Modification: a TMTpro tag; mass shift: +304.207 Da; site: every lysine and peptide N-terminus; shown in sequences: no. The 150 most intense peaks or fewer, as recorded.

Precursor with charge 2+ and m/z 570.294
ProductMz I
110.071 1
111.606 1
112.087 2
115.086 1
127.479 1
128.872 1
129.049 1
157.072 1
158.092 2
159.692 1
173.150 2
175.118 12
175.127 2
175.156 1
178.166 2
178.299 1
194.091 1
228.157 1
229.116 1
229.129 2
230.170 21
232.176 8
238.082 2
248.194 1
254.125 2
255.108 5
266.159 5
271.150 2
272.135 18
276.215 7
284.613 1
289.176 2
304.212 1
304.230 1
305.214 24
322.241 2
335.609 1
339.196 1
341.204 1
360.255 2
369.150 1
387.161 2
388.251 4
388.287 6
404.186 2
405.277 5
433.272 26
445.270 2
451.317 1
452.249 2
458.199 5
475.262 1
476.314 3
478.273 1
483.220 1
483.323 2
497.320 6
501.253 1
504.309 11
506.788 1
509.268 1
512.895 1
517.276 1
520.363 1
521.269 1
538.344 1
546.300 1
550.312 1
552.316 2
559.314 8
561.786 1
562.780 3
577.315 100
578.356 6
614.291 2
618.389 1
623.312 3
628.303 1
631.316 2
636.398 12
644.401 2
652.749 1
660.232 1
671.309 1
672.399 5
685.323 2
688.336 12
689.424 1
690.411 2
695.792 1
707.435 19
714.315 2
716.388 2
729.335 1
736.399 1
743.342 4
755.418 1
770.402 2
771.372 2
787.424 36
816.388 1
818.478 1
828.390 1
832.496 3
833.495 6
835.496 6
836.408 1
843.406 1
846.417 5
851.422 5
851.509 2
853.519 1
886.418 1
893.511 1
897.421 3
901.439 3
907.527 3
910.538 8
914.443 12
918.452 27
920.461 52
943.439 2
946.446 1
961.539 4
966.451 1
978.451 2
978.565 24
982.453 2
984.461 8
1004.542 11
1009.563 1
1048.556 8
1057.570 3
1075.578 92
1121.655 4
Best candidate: M[Oxidation]GNLDNR
Conf.: 90%
Formula: C39[13C]7H79N13[15N]2O16S
Intensity explained: 19%
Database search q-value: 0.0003
Protein match: ATP-binding cassette sub-family D member 3 (Abcd3, P55096)
Position in protein: 175-181
Taxon: Mus musculus
Precursor neutral mass: 1138.573 Da
What each peak is: 112.087 (immonium R-NH3) | 158.092 (y1-NH3) | 175.118 (y1) | 271.150 (y2-H2O) | 272.135 (y2-NH3) | 305.214 (whole tag) | 387.161 (y3-NH3) | 404.186 (y3) | 445.270 (b2-CH4SO) | 452.249 (b1) | 509.268 (b2) | 517.276 (y4) | 559.314 (b3-CH4SO) | 561.786 (prec-NH3^2) | 614.291 (y5-NH3) | 623.312 (b3) | 631.316 (y5) | 671.309 (y6-NH3) | 672.399 (b4-CH4SO) | 688.336 (y6) | 736.399 (b4) | 787.424 (b5-CH4SO) | 851.422 (b5)

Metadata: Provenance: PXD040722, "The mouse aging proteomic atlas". This sample is of Mus musculus origin. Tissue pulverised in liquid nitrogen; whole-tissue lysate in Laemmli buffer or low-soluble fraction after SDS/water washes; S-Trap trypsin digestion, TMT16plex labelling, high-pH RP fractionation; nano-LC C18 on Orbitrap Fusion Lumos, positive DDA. Recorded for this sample: strain: C57BL/6J; genotype: wild type; mixed in run: ages 6, 15, 24 and 30 months. Peptides were produced with trypsin as the protease. Acquisition was done on Orbitrap Fusion Lumos.